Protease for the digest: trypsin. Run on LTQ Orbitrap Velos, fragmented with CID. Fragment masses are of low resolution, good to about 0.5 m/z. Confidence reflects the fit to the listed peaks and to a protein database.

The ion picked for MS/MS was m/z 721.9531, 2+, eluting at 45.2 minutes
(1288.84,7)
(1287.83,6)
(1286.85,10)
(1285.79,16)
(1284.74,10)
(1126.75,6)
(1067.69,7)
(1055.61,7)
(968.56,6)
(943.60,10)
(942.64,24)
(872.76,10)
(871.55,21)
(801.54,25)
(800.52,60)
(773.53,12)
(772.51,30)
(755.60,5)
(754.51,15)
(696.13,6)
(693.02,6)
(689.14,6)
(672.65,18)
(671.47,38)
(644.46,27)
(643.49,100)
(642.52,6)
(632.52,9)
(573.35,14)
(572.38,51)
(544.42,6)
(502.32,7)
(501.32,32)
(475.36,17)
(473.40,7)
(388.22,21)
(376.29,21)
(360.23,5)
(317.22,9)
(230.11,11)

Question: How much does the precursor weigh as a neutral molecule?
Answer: M = (m/z − 1.00728) × 2 = 1441.892 Da.

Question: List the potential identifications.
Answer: [TMT6plex]-SALAVEPAVK[TMT6plex] - very high

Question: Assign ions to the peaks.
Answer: 376.29 = y1+ +K[TMT6plex]; 475.36 = y2+ +V; 643.49 = y4+ +PA; 772.51 = y5+ +E; 871.55 = y6+ +V; 942.64 = y7+ +A; 1055.61 = y8+ +L; 1126.75 = y9+ +A; 317.22 = b1+ +[TMT6plex]-S; 388.22 = b2+ +A; 501.32 = b3+ +L; 572.38 = b4+ +A; 671.47 = b5+ +V; 800.52 = b6+ +E; 968.56 = b8+ +PA; 1067.69 = b9+ +V; 754.51 = y5-H2O+; 360.23 = a2+; 473.40 = a3+; 544.42 = a4+; 502.32 = b3+ isotope; 573.35 = b4+ isotope; 644.46 = y4+ isotope; 672.65 = b5+ isotope; 755.60 = y5-H2O+ isotope; 773.53 = y5+ isotope; 801.54 = b6+ isotope; 943.60 = y7+ isotope

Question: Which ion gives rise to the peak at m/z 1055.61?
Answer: The identity of the m/z 1055.61 peak is y8+: the last 8 residues (LAVEPAVK), charge 1+.

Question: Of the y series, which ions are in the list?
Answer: y1, y2, y4, y5, y6, y7, y8 and y9.

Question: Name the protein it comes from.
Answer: Uncharacterized protein (PCAL00307_LOCUS3164, A0A7S3ZMA6), residues 198 to 207; number of other genes with the same peptide: 1.

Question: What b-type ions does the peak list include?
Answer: b1, b2, b3, b4, b5, b6, b8 and b9.